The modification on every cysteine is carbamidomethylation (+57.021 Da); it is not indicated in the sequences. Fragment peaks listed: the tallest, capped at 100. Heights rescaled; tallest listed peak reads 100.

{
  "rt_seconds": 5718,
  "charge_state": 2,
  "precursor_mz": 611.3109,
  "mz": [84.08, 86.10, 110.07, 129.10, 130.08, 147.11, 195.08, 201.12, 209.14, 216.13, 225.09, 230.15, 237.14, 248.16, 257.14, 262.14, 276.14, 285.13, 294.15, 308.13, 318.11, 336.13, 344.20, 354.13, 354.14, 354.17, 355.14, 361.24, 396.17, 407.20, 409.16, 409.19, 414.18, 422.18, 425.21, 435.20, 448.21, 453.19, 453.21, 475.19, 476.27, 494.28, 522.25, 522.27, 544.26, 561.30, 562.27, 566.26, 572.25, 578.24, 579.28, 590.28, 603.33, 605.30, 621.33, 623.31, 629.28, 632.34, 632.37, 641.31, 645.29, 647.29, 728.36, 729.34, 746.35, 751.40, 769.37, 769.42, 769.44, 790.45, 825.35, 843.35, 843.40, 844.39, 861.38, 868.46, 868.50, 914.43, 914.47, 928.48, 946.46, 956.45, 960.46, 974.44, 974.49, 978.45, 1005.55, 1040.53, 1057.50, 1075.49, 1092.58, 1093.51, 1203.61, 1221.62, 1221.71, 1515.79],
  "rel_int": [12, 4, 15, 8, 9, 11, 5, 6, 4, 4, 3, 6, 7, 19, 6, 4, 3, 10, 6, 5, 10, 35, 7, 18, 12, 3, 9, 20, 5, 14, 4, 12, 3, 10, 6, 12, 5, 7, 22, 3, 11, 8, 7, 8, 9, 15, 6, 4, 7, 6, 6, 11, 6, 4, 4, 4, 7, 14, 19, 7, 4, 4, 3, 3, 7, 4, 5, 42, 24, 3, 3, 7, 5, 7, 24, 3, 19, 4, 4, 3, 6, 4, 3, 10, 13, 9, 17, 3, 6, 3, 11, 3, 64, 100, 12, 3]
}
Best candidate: ESHVHGVDITK
Confidence in the match: 0.99
Monoisotopic mass: 1220.6149 Da; Precursor error: -6.3 ppm; Backbone bonds with an ion: 10 of 10; Protein: Inosine-5'-monophosphate dehydrogenase (guaB, P56088); Organism: Helicobacter pylori; Precursor neutral mass: 1220.607 Da; Order not fixed by the main ion series: none
Ions assigned:
y1+	147.11
y2+	248.16
y3+	361.24
y4+	476.27
y7+	769.42
y8+	868.50
y9+	1005.55
y10+	1092.58
b3+	354.14
b4+	453.21
b5+	590.28
b6+	647.29
b7+	746.35
b8+	861.38
y1-H2O+	129.10
y1-NH3+	130.08
y7-H2O+	751.40
y9-H2O++	494.28
b3-H2O+	336.13
b4-H2O+	435.20
b5-H2O+	572.25
b6-H2O+	629.28
b8-H2O++	422.18
b9-H2O+	956.45
b10-H2O+	1057.50
a5+	562.27
p+	1221.62
L/I immonium	86.10
H immonium	110.07

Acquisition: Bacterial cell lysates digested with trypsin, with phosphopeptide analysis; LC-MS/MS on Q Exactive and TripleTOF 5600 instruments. Sample details: organism: Helicobacter pylori. The protease used was trypsin.